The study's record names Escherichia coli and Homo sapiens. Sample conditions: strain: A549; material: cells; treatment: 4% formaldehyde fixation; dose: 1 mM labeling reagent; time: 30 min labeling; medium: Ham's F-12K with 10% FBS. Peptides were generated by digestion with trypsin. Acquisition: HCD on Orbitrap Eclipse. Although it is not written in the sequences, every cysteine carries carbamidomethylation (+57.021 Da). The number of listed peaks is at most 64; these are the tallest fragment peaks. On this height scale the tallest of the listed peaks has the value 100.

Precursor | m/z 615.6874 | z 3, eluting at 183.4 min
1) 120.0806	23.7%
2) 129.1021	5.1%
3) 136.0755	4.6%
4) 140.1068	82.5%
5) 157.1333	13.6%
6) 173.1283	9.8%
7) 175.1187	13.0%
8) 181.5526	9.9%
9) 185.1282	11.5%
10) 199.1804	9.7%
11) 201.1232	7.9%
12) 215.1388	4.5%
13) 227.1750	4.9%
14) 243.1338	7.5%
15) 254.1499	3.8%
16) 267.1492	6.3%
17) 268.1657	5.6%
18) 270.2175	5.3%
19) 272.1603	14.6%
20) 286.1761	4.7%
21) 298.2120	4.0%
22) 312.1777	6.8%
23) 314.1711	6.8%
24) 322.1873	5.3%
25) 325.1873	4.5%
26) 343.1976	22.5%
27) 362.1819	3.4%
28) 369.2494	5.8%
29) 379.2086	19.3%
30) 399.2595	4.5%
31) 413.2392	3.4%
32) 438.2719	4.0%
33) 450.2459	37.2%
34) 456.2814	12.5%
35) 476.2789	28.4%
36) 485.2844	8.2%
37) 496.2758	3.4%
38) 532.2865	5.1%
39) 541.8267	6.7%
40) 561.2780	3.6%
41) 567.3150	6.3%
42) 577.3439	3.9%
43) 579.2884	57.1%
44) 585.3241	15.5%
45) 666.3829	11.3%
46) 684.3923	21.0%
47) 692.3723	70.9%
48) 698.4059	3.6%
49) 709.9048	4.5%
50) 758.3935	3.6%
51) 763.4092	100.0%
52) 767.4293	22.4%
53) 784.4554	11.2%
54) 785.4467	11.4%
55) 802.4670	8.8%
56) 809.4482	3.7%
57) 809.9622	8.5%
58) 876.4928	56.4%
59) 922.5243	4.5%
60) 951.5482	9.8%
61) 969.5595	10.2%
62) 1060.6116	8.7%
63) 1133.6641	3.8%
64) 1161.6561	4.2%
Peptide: SK(+56.03)ALEVTK(+56.03)LAIEAGFR
Estimated probability: 80%
Other possibilities: something else (20%)
Neutral mass: 1844.040 Da
Identified fragments: {"y7": 763.4092, "y6": 692.3723, "y5": 579.2884, "y8": 876.4928, "y4": 450.2459, "b8-H2O++": 476.2789, "imm(F)": 120.0806, "b3": 343.1976, "b7-H2O": 767.4293, "b6": 684.3923, "y3": 379.2086, "b5": 585.3241, "b2": 272.1603, "int(AL-CO)": 157.1333, "y1": 175.1187, "b4": 456.2814, "int(AL)": 185.1282, "b7": 785.4467, "b6-H2O": 666.3829, "b8": 969.5595, "int(VT-CO)": 173.1283, "b8-H2O": 951.5482, "y9": 1060.6116, "b8++": 485.2844, "int(VT)": 201.1232, "int(LE)": 243.1338, "int(ALE)": 314.1711, "b9++": 541.8267, "b5-H2O": 567.3150, "int(K(+56.03)AL)": 369.2494, "int(TK(+56.03)-H2O)": 268.1657, "y2": 322.1873, "int(K(+56.03)L-CO)": 270.2175, "int(TK(+56.03))": 286.1761, "int(LE-CO)": 215.1388, "int(TK(+56.03)L)": 399.2595, "b3-H2O": 325.1873, "y10": 1161.6561, "int(K(+56.03)L)": 298.2120, "b4-H2O": 438.2719, "b10++": 577.3439, "b2-H2O": 254.1499, "y5-H2O": 561.2780, "b12++": 698.4059, "int(ALEV)": 413.2392, "y3-NH3": 362.1819}